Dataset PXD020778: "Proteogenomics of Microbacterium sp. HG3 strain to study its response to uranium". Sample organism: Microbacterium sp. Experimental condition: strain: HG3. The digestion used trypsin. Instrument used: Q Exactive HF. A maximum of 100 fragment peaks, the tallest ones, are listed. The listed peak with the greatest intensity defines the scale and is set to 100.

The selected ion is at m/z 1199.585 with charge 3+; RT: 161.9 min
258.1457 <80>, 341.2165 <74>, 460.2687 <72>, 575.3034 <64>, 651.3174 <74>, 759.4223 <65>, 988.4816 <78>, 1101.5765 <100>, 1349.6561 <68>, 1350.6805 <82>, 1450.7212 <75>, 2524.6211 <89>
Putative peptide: QLVYM[+15.9949]PTDTYLNEGIQTYTTFLNDLADALEK
Chance of being right: 0.65
Also possible: QIVYM[+15.9949]PTDTYLNEGIQTYTTFLNDLADALEK, probability 0.20
The I/L forms fit the peaks equally well.
Precursor neutral mass: 3595.733 Da
Assignments (first sequence): y_2-H2O 258.1457, b_3 341.2165, y_4 460.2687, y_5 575.3034, b_5 651.3174, y_7 759.4223, y_9 988.4816, y_10 1101.5765, y_13 1450.7212